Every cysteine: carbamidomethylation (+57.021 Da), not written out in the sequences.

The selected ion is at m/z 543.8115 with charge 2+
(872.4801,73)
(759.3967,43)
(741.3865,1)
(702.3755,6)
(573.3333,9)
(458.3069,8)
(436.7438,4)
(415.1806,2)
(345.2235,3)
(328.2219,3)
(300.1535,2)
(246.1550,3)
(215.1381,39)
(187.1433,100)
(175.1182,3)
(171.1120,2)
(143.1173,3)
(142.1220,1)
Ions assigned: y1 +R 175.1182; y2 +A 246.1550; y3 +V 345.2235; y4 +L 458.3069; y5 +D 573.3333; y6 +E 702.3755; y7 +G 759.3967; y8 +L 872.4801; y8^2 436.7438; b2 +TI 215.1381; b3 +L 328.2219; y7-H2O 741.3865; a2 187.1433; internal LG-CO 143.1173; internal LG 171.1120; internal LGE 300.1535; internal LGED 415.1806
Peptide matches:
1) TILGEDLVAR, confident, 99%
Modified residues: none
Formula: C47H83N13O16
Calculated monoisotopic mass: 1085.6081 Da
Matched intensity: 100%
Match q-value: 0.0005
Observed mass: 1085.608 Da
Residues the ladder does not order: T1-I2

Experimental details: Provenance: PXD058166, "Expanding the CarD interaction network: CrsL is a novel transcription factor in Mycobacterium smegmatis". The analysed material came from Mycolicibacterium smegmatis. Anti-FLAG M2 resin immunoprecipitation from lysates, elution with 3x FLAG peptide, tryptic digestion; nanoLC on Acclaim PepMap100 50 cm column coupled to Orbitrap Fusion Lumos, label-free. Recorded for this sample: material: cells; genotype: CarD-FLAG; treatment: anhydrotetracycline induction; dose: 1 ng/mL anhydrotetracycline; time: stationary phase (24 h); medium: Middlebrook 7H9 with 0.2% glycerol and 0.05% Tween 80; extract: anti-FLAG immunoprecipitation eluate. Proteolysis: trypsin. Fragment spectra were generated by HCD and measured on Orbitrap Fusion Lumos.